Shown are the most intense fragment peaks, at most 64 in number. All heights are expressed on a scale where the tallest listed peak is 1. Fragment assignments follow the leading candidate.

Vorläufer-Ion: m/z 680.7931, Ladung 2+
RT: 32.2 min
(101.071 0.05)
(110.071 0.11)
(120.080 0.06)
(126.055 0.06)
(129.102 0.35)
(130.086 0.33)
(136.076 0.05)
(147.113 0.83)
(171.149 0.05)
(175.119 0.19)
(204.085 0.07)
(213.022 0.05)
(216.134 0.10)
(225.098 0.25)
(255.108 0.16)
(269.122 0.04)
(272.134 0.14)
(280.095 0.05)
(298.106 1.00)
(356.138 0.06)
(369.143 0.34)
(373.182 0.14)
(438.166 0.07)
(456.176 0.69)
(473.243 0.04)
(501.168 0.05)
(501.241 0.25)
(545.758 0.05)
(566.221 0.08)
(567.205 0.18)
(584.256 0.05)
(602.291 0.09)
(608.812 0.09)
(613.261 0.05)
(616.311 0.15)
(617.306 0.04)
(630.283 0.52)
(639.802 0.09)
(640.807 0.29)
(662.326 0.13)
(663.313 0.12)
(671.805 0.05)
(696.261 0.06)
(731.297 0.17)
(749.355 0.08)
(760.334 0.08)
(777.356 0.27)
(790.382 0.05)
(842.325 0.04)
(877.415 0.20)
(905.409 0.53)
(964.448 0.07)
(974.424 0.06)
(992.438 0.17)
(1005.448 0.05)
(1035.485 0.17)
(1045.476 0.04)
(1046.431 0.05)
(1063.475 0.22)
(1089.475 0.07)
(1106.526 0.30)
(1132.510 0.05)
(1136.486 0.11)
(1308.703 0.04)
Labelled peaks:
imm Q 101.07
imm F 120.08
y1-18 129.10
y1-17 130.09
y1 147.11
b2-17 255.11
b2 272.13
y2-18 280.10
y2 298.11
y3 369.14
b3 373.18
y4-18 438.17
y4 456.18
a4 473.24
b4 501.24
y5-18 566.22
y5-17 567.21
a5 602.29
b5-17 613.26
b5 630.28
y6 731.30
a6 749.36
b6 777.36
y7-18 842.33
a7 877.42
b7 905.41
a8 964.45
b8-18 974.42
b8 992.44
a9 1035.49
b9-18 1045.48
b9 1063.48
Possible sequences:
* DRTQEFQSAC[Trioxidation]K (90%)
PTMs: trioxidation on C10; Formula: C53H85N17O23S; Theoretical neutral mass: 1359.5725 Da; Error: -0.6 ppm; Intensity explained: 71%; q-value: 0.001; Order not shown by the fragments: D1-R2

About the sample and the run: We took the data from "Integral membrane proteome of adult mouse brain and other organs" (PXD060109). Sampled organism(s): Mus musculus. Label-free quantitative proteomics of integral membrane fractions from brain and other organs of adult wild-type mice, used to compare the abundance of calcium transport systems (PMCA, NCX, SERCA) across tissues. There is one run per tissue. Sample details: genotype: wild type; material: intestine; extract: integral membrane fraction (carbonate-extracted); time: adult. The enzyme used for digestion was trypsin.